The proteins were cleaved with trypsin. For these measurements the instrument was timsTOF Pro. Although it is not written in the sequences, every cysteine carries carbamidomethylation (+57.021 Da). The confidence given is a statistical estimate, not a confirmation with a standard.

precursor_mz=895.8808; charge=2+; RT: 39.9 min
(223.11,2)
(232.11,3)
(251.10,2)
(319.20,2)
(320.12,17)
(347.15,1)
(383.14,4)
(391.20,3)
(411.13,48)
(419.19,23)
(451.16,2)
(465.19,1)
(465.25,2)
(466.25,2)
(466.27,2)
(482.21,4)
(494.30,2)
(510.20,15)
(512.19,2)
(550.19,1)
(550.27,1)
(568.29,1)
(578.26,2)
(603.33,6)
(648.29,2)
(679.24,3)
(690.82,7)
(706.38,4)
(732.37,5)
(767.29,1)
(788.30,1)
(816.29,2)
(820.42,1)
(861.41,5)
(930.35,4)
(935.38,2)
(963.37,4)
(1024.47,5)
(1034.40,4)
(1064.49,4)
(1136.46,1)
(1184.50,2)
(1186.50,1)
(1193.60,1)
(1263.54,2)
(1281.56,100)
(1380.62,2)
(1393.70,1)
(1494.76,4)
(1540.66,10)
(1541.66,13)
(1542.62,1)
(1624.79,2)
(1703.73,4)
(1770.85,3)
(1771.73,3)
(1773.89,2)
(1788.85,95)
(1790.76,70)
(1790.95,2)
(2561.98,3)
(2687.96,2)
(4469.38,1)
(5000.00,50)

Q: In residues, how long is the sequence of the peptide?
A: 14 residues long.

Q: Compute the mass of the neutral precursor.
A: By the relation M = (m/z − 1.00728) × 2, M is 1789.747 Da.

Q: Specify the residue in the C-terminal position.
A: The residue is lysine (K).

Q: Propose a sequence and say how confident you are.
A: SYCVPCYEEHFATK
Reliability: 99%
Could also be: none

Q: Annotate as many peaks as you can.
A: 319.20: y3 | 466.27: y4 | 603.33: y5 | 732.37: y6 | 861.41: y7 | 1024.47: y8 | 1184.50: y9 | 1281.56: y10 | 1380.62: y11 | 690.82: y11^2+ | 1540.66: y12 | 1703.73: y13 | 251.10: b2 | 411.13: b3 | 510.20: b4 | 767.29: b6 | 930.35: b7 | 1263.54: y10-H2O | 223.11: a2 | 383.14: a3 | 482.21: a4 | 1790.76: prec | 550.19: int(PCYE) | 679.24: int(PCYEE) | 816.29: int(PCYEEH) | 1541.66: y12 isotope

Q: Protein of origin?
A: LIM zinc-binding domain-containing protein (BJG266_LOCUS11630, A0A814B2P1, Adineta steineri), residues 229 to 242 (shared; other genes: 1).